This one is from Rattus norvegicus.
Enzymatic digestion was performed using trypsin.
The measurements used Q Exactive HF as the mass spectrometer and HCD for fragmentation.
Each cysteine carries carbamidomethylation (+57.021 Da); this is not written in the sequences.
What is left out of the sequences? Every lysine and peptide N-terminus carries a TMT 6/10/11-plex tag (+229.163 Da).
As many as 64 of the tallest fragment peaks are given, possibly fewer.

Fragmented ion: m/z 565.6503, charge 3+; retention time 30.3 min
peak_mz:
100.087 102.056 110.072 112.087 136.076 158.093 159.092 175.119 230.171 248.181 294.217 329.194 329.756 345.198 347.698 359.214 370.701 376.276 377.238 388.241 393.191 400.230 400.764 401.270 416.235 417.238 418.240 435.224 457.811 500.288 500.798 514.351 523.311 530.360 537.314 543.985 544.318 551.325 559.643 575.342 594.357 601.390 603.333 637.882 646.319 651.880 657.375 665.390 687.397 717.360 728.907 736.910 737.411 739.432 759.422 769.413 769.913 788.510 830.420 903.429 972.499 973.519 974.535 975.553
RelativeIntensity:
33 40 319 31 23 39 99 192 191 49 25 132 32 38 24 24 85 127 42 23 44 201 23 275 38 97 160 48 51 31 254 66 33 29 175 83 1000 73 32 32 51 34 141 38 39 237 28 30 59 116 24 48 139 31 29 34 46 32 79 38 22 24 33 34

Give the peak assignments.
112.087 is R-NH3 immonium; 158.093 is y1-NH3; 175.119 is y1; 230.171 is tag ion; 294.217 is b1^2+; 329.194 is y3-CH4SO; 393.191 is y3; 401.270 is b3^2+; 457.811 is b4^2+; 514.351 is b5^2+; 544.318 is precursor-CH4SO^3+; 559.643 is precursor-H2O^3+; 651.880 is b7^2+; 687.397 is b8^2+; 830.420 is y7-CH4SO

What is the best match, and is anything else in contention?
  KVDLICDAM[+15.9949]R (prob. 99%)

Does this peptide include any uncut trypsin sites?
1 found, after K1.

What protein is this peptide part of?
Elongator complex protein 1 (Elp1, Q8VHU4), residues 814 to 823; number of other genes with the same peptide: 1.

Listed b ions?
b1, b3, b4, b5, b7 and b8.

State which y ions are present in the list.
y1 and y3.